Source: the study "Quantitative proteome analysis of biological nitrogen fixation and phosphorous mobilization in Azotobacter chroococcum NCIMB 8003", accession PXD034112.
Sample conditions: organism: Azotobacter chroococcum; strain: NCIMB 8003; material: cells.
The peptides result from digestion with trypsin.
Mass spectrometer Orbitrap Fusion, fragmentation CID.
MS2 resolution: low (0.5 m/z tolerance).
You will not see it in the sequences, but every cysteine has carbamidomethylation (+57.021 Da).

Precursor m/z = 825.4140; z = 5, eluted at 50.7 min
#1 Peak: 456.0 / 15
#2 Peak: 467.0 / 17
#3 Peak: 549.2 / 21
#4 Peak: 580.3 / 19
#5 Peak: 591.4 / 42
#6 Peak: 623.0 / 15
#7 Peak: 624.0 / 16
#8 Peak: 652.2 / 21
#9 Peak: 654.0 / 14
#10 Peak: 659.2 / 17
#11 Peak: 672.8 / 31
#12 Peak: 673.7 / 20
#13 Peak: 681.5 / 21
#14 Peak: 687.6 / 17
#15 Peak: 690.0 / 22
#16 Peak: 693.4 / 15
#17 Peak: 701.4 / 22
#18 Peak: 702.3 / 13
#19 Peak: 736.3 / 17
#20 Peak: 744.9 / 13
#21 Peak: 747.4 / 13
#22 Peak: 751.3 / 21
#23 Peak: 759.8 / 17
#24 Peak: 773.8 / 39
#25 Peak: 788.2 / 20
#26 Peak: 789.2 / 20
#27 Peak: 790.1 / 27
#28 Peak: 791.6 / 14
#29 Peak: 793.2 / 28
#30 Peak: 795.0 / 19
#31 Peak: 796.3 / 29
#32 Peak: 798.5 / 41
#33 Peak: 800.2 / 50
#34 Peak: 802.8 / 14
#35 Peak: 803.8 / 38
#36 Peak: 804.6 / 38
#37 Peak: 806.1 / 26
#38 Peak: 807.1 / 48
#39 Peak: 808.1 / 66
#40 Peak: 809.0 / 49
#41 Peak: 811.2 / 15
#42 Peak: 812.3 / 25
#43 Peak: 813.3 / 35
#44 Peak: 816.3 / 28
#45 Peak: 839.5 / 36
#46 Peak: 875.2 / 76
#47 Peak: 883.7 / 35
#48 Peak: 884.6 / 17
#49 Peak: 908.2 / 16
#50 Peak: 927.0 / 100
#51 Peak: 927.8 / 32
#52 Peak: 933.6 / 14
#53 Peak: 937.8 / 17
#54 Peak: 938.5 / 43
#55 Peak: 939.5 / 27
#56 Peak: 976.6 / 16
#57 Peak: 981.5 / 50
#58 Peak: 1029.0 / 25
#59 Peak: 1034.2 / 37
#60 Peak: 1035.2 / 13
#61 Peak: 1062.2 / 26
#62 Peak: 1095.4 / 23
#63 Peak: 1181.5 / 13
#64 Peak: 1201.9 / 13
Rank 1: ANAVRDVLVNEYGVEGNRVDSVGYGESRPVADNATESGR isolated at M+1
Match confidence: 65%
Close rivals: ANAVRDVLVNEYGVEGN[+0.9840]RVDSVGYGESRPVADNATESGR, probability 10%; ANAVRDVLVNEYGVEGNRVDSVGYGESRPVADN[+0.9840]ATESGR, probability 10%
Precursor neutral mass: 4122.034 Da (M+1 peak)
Peak labels (first sequence):
#1 Peak: 456.0 / 15 "n/a"
#2 Peak: 467.0 / 17 "n/a"
#3 Peak: 549.2 / 21 "y5"
#4 Peak: 580.3 / 19 "n/a"
#5 Peak: 591.4 / 42 "b11^2+"
#6 Peak: 623.0 / 15 "n/a"
#7 Peak: 624.0 / 16 "n/a"
#8 Peak: 652.2 / 21 "n/a"
#9 Peak: 654.0 / 14 "n/a"
#10 Peak: 659.2 / 17 "n/a"
#11 Peak: 672.8 / 31 "b12^2+"
#12 Peak: 673.7 / 20 "n/a"
#13 Peak: 681.5 / 21 "n/a"
#14 Peak: 687.6 / 17 "n/a"
#15 Peak: 690.0 / 22 "n/a"
#16 Peak: 693.4 / 15 "n/a"
#17 Peak: 701.4 / 22 "b13^2+"
#18 Peak: 702.3 / 13 "n/a"
#19 Peak: 736.3 / 17 "n/a"
#20 Peak: 744.9 / 13 "y14^2+"
#21 Peak: 747.4 / 13 "n/a"
#22 Peak: 751.3 / 21 "n/a"
#23 Peak: 759.8 / 17 "n/a"
#24 Peak: 773.8 / 39 "n/a"
#25 Peak: 788.2 / 20 "n/a"
#26 Peak: 789.2 / 20 "n/a"
#27 Peak: 790.1 / 27 "n/a"
#28 Peak: 791.6 / 14 "n/a"
#29 Peak: 793.2 / 28 "n/a"
#30 Peak: 795.0 / 19 "n/a"
#31 Peak: 796.3 / 29 "n/a"
#32 Peak: 798.5 / 41 "n/a"
#33 Peak: 800.2 / 50 "n/a"
#34 Peak: 802.8 / 14 "n/a"
#35 Peak: 803.8 / 38 "n/a"
#36 Peak: 804.6 / 38 "n/a"
#37 Peak: 806.1 / 26 "n/a"
#38 Peak: 807.1 / 48 "n/a"
#39 Peak: 808.1 / 66 "n/a"
#40 Peak: 809.0 / 49 "n/a"
#41 Peak: 811.2 / 15 "n/a"
#42 Peak: 812.3 / 25 "n/a"
#43 Peak: 813.3 / 35 "n/a"
#44 Peak: 816.3 / 28 "n/a"
#45 Peak: 839.5 / 36 "b8"
#46 Peak: 875.2 / 76 "n/a"
#47 Peak: 883.7 / 35 "y17^2+"
#48 Peak: 884.6 / 17 "n/a"
#49 Peak: 908.2 / 16 "n/a"
#50 Peak: 927.0 / 100 "y27^3+"
#51 Peak: 927.8 / 32 "n/a"
#52 Peak: 933.6 / 14 "n/a"
#53 Peak: 937.8 / 17 "n/a"
#54 Peak: 938.5 / 43 "b9"
#55 Peak: 939.5 / 27 "b9 isotope"
#56 Peak: 976.6 / 16 "y19^2+"
#57 Peak: 981.5 / 50 "y28^3+"
#58 Peak: 1029.0 / 25 "n/a"
#59 Peak: 1034.2 / 37 "y20^2+"
#60 Peak: 1035.2 / 13 "n/a"
#61 Peak: 1062.2 / 26 "n/a"
#62 Peak: 1095.4 / 23 "n/a"
#63 Peak: 1181.5 / 13 "b11"
#64 Peak: 1201.9 / 13 "n/a"